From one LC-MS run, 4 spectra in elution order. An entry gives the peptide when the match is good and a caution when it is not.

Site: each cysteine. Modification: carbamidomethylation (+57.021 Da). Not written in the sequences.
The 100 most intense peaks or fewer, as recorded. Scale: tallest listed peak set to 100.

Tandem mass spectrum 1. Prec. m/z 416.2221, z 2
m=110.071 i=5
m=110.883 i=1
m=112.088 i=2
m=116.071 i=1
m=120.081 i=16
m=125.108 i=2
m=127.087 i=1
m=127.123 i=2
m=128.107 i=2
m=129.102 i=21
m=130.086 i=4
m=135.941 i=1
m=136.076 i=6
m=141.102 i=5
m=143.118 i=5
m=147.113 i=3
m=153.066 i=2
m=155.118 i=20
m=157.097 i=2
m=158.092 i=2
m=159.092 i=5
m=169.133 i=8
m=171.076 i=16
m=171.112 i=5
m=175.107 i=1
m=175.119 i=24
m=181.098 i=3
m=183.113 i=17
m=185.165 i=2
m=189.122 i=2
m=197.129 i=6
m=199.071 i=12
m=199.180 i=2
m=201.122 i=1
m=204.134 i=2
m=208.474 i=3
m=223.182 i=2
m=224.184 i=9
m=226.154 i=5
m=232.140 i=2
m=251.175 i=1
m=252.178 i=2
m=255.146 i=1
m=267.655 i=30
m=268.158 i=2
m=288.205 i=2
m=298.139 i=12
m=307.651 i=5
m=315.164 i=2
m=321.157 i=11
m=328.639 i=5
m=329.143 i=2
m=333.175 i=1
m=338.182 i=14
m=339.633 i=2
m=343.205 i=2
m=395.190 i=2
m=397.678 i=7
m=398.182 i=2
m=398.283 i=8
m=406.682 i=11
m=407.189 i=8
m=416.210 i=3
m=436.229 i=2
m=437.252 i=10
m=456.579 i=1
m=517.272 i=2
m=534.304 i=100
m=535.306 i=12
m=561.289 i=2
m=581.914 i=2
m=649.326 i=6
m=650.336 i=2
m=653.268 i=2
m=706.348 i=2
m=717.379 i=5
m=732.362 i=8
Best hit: (+26)-VGDPVYR, probability 0.85 / other, probability 0.15
Calculated monoisotopic mass: 830.4287 Da
Share of listed intensity explained: 55%
Backbone bonds with an ion: 6 of 6
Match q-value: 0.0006
Order taken from the database: none
What each peak is: [(534.304, "y4"), (267.655, "y4++"), (175.119, "y1"), (155.118, "a2"), (183.113, "b2"), (338.182, "y2"), (535.306, "y4 isotope"), (298.139, "b3"), (321.157, "y2-NH3"), (437.252, "y3"), (169.133, "int. PV-CO"), (649.326, "y5"), (197.129, "int. PV"), (136.076, "Imm-Y"), (517.272, "y4-NH3"), (158.092, "y1-NH3"), (706.348, "y6"), (268.158, "y4++ isotope"), (395.190, "b4"), (112.088, "Imm-R-NH3")]

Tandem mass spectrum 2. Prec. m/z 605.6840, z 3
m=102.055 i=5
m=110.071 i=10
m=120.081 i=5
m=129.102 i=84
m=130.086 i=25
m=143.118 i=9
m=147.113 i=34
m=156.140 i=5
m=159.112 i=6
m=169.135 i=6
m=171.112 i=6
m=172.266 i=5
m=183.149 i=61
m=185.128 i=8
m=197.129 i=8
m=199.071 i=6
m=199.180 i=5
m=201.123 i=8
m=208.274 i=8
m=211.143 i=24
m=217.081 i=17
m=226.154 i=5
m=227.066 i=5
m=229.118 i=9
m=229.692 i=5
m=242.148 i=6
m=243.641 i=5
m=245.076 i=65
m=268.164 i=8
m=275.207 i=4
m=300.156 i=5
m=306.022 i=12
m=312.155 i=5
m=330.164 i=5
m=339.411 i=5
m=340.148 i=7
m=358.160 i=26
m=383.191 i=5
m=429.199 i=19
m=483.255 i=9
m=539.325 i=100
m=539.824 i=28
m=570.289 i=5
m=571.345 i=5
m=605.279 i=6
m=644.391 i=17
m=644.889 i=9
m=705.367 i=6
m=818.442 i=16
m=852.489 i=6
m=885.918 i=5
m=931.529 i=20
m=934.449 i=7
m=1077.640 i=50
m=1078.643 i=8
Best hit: (ac)-SDIAVPIPKDHQVLIK, probability 0.35 / other, probability 0.65
What each peak is: [(539.325, "y9++"), (129.102, "y1-H2O"), (245.076, "b2"), (183.149, "int. PI-CO"), (1077.640, "y9"), (147.113, "y1"), (539.824, "y9++ isotope"), (358.160, "b3"), (130.086, "y1-NH3"), (211.143, "int. PI"), (429.199, "b4"), (644.391, "y11++"), (217.081, "a2"), (110.071, "Imm-H"), (143.118, "int. AV-CO"), (644.889, "y11++ isotope"), (229.118, "int. DI"), (268.164, "int. AVP"), (197.129, "int. VP"), (1078.643, "y9 isotope"), (185.128, "int. IA"), (201.123, "int. DI-CO"), (340.148, "b3-H2O"), (171.112, "int. AV"), (852.489, "y7"), (705.367, "int. PKDHQV"), (169.135, "int. VP-CO"), (330.164, "a3"), (226.154, "int. PK"), (300.156, "int. DIA"), (102.055, "a1"), (227.066, "b2-H2O")]

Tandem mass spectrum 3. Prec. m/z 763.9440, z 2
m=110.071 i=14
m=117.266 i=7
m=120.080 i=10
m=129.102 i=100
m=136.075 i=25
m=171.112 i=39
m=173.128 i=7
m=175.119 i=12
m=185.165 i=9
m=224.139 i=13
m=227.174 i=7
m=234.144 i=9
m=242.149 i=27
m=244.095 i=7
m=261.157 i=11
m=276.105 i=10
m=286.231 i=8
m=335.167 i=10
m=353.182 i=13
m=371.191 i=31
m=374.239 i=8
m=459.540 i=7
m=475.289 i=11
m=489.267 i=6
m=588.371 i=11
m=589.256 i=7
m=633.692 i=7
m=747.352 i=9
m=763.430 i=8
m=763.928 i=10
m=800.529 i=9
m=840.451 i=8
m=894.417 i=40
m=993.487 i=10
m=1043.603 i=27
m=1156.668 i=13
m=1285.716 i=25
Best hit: (ac)-AKEIGADLVLQISK, probability 0.80 / other, probability 0.20
What each peak is: [(129.102, "y1-H2O"), (371.191, "b3"), (242.149, "b2"), (1043.603, "y10"), (1285.716, "y12"), (224.139, "b2-H2O"), (353.182, "b3-H2O"), (588.371, "y5"), (475.289, "y4"), (234.144, "y2"), (800.529, "y7"), (840.451, "b8"), (244.095, "int. GAD")]

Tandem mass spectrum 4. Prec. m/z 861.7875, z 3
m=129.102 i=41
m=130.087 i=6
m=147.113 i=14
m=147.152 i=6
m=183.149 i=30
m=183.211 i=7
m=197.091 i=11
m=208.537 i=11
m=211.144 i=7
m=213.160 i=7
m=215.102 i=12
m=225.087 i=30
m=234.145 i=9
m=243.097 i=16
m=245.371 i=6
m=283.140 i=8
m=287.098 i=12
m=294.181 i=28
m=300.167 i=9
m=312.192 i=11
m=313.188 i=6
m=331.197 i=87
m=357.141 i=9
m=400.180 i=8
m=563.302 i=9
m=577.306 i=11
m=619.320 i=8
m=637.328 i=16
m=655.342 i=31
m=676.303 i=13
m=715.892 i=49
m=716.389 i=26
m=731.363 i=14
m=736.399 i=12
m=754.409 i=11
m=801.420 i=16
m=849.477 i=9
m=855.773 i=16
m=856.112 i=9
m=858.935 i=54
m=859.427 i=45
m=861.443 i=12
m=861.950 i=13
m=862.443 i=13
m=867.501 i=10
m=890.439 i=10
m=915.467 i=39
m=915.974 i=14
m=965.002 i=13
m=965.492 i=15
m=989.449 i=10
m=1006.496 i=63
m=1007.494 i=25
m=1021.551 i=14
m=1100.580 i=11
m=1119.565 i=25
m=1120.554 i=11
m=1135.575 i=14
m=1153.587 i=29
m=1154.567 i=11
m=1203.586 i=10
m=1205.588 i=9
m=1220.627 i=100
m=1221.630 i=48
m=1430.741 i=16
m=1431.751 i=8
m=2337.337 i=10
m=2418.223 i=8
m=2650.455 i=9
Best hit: VLTGNPRLDLQEINNWVQAQM(ox)K, probability 0.20 / VLTGNP(ox)RLDLQEINNWVQAQMK, probability 0.10 / VLTGNPRLDLQEINNW(ox)VQAQMK, probability 0.10 / other, probability 0.60
What each peak is under the best match: [(129.102, "y1-H2O"), (855.773, "p-H2O+++"), (147.113, "y1"), (1135.575, "y19++"), (856.112, "p-H2O+++ isotope"), (213.160, "b2"), (130.087, "y1-NH3")]

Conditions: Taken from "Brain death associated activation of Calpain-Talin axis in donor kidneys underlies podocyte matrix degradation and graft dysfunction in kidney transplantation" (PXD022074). Sample: Homo sapiens. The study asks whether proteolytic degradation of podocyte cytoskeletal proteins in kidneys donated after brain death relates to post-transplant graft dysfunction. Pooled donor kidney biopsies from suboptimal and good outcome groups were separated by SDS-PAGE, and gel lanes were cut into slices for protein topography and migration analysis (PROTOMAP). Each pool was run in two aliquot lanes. The sample: run type: fraction series; material: kidney cortex biopsy, pooled; fraction: gel slice 16. The proteins underwent trypsin digestion. The mass spectrometer was Q Exactive HF.